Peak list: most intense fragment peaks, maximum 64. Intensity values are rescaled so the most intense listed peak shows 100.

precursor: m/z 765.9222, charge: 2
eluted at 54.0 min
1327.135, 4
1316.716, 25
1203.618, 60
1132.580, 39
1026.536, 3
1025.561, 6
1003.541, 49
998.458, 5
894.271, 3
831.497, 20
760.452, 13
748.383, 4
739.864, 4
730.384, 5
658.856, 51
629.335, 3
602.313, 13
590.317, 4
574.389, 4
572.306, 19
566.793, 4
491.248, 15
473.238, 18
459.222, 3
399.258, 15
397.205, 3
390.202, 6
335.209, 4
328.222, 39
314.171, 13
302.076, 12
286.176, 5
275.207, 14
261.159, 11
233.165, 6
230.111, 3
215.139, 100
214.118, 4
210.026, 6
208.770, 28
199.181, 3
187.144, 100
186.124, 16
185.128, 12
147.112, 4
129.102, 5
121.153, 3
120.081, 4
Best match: TIIAEGDAGESIVKK
Estimated confidence: firm, 99%
Not ruled out: none
Mods: none
Chemical formula: C66H115N17O24
Theoretical neutral mass: 1529.8301 Da
Precursor error: -0.2 ppm
Matched intensity: 73%
Bond coverage: 9 of 14
Neutral mass: 1529.830 Da
Order not fixed by the main ion series: T1-I2, G6-D7, G9-E10, S11-V13
Peak annotations: y1 +K = 147.112, y2 +K = 275.207, y5 +SIV = 574.389, y7 +GE = 760.452, y8 +A = 831.497, y10 +GD = 1003.541, y11 +E = 1132.580, y11^2 = 566.793, y12 +A = 1203.618, y12^2 = 602.313, y13 +I = 1316.716, y13^2 = 658.856, b2 +TI = 215.139, b3 +I = 328.222, b4 +A = 399.258, y1-H2O = 129.102, a2 = 187.144, IA internal = 185.128, IAE internal = 314.171

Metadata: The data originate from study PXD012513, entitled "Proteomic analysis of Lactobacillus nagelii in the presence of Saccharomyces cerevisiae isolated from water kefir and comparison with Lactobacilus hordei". Sample conditions: organism: Liquorilactobacillus hordei; strain: TMW 1.1822; material: whole culture cells; treatment: none (single culture); time: 10 hour; medium: water kefir medium. The protein sample was treated with trypsin for digestion. For these measurements the instrument was Q Exactive HF and fragmentation was done by HCD.